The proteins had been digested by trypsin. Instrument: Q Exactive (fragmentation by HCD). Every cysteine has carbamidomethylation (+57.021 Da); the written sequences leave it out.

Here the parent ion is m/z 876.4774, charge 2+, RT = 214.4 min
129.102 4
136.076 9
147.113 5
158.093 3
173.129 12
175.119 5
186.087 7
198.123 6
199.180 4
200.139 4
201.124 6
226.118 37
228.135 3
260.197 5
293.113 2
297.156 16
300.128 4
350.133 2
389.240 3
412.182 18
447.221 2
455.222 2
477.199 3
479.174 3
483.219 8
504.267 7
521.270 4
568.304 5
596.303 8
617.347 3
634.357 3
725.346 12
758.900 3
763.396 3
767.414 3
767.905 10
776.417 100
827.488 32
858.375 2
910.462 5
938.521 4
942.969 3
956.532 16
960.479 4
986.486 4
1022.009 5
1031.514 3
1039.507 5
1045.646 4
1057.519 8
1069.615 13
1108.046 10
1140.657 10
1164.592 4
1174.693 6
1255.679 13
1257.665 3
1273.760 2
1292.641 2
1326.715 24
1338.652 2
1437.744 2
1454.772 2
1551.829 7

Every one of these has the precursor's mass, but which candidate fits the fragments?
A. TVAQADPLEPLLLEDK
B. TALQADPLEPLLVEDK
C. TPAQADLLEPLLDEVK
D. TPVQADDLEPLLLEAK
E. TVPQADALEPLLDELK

E, sequence TVPQADALEPLLDELK. Matched b and y ions stand at 9 for A, 1 for B, 1 for C, 5 for D and 15 for E.

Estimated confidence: very high, 99%
Ions assigned: 129.102 = y1-H2O+, 147.113 = y1+, 173.129 = a2+, 198.123 = internal-PQ-CO, 201.124 = b2+, 226.118 = internal-PQ, 260.197 = y2+, 297.156 = internal-PQA, 389.240 = y3+, 412.182 = internal-PQAD, 483.219 = internal-PQADA, 504.267 = y4+, 596.303 = internal-PQADAL, 617.347 = y5+, 767.414 = y14-H2O++, 767.905 = y14-NH3++, 776.417 = y14++, 827.488 = y7+, 938.521 = y8-H2O+, 956.532 = y8+, 1069.615 = y9+, 1140.657 = y10+, 1255.679 = y11+, 1326.715 = y12+, 1437.744 = y13-NH3+, 1454.772 = y13+, 1551.829 = y14+